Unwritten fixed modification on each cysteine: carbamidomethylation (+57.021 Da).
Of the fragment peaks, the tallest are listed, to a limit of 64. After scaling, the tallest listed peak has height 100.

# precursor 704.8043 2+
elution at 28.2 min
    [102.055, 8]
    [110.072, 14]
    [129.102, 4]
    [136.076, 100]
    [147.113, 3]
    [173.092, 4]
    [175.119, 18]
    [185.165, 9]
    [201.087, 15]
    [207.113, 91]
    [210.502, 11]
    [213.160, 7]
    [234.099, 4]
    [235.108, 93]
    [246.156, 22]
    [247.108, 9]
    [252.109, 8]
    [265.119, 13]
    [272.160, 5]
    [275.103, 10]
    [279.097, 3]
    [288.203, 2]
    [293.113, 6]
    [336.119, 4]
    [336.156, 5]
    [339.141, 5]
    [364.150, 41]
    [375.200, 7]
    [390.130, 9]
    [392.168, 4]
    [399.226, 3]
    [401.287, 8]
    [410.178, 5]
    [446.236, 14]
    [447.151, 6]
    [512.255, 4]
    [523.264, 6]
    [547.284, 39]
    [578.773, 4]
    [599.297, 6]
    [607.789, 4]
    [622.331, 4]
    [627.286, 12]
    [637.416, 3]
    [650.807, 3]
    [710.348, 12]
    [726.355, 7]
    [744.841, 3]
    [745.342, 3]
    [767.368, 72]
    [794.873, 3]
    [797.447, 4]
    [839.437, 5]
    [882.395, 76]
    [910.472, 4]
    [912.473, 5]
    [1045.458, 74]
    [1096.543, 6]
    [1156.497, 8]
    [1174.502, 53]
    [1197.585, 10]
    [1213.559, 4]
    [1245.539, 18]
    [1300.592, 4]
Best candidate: YAEYDGYTAEAR
Confidence in the match: 0.99
Competing matches: none in contention
Elemental formula: C62H85N15O23
Error: -0.2 ppm
Intensity explained: 80%
Neutral mass: 1407.594 Da
Fragment annotation: 136.076 [Y immonium], 235.108 [b2], 207.113 [a2], 882.395 [y8], 1045.458 [y9], 767.368 [y7], 1174.502 [y10], 364.150 [b3], 547.284 [y5], 246.156 [y2], 1245.539 [y11], 175.119 [y1], 201.087 [AE internal], 446.236 [y4], 265.119 [YT internal], 710.348 [y6], 275.103 [EY-18 internal], 247.108 [YT-18 internal], 1156.497 [y10-18], 102.055 [E immonium], 375.200 [y3], 293.113 [EY internal], 336.156 [a3], 173.092 [TA internal], 336.119 [YDG internal], 279.097 [YD internal]

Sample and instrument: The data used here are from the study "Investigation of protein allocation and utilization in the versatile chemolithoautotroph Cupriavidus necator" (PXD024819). Material from Cupriavidus necator H16 was analysed. Digested with trypsin. MS instrument: Q Exactive HF | fragmentation: HCD.